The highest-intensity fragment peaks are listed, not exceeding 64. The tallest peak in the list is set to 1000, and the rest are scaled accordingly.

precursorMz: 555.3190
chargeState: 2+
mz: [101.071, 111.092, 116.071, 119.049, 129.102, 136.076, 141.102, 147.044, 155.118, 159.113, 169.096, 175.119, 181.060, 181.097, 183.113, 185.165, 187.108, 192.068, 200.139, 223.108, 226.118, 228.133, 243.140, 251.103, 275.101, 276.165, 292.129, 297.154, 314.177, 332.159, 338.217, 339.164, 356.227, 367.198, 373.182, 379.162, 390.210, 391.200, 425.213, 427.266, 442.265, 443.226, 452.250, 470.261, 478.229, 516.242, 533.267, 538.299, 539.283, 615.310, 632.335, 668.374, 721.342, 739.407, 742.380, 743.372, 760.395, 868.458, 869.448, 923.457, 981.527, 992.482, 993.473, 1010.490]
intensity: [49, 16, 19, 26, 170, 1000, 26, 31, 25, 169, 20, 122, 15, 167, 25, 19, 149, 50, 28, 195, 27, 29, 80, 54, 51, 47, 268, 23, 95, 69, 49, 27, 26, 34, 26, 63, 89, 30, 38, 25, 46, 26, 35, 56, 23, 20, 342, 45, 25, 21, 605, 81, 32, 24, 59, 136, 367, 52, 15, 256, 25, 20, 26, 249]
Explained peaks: 175.119 y1; 442.265 b4; 668.374 y6; 739.407 y7; 868.458 y8; 981.527 y9
ID: KLEAPAPIDR
Match probability: 0.80
Lower-ranked matches: -

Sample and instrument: Species: Bacillus subtilis subsp. subtilis str. 168. Recorded for this sample: strain: 168. enzyme=trypsin. The mass spectrometer was Q Exactive.